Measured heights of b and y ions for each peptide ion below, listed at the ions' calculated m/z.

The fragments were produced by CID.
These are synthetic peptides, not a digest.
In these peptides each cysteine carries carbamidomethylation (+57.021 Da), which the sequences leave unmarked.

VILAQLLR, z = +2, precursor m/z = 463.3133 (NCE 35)
175.119	50 = y1
213.160	340 = b2
288.203	90 = y2
326.244	110 = b3
357.237	140 = y6²⁺
397.281	70 = b4
401.287	60 = y3
413.779	30 = y7²⁺
525.340	30 = b5
529.346	130 = y4
600.383	240 = y5
638.424	70 = b6
713.467	999 = y6
751.508	50 = b7
826.551	10 = y7

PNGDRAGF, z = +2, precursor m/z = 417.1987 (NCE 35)
166.086	176 = y1
212.103	333 = b2
223.108	78 = y2
269.124	39 = b3
270.630	39 = b5²⁺
294.145	20 = y3
306.148	20 = b6²⁺
334.659	118 = b7²⁺
368.672	39 = y7²⁺
384.151	215 = b4
450.246	176 = y4
540.253	39 = b5
565.273	59 = y5
611.290	39 = b6
622.294	999 = y6
668.311	59 = b7
736.337	588 = y7

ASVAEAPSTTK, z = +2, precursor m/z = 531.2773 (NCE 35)
159.076	20 = b2
258.145	170 = b3
329.182	290 = b4
349.208	40 = y3
402.709	20 = y8²⁺
436.240	40 = y4
452.243	709 = y9²⁺
458.225	260 = b5
495.759	60 = y10²⁺
533.293	180 = y5
604.330	919 = y6
626.314	20 = b7
713.346	10 = b8
733.373	999 = y7
804.410	969 = y8
814.394	30 = b9
903.478	140 = y9
915.442	30 = b10

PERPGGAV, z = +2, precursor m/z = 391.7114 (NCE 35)
118.086	110 = y1
189.123	100 = y2
227.103	190 = b2
240.632	20 = b4²⁺
269.143	10 = b5²⁺
278.664	180 = y6²⁺
297.653	70 = b6²⁺
303.166	10 = y4
333.172	709 = b7²⁺
343.185	549 = y7²⁺
383.204	999 = b3
400.219	290 = y5
480.257	20 = b4
537.278	60 = b5
556.320	410 = y6
594.299	110 = b6
665.337	509 = b7
685.363	320 = y7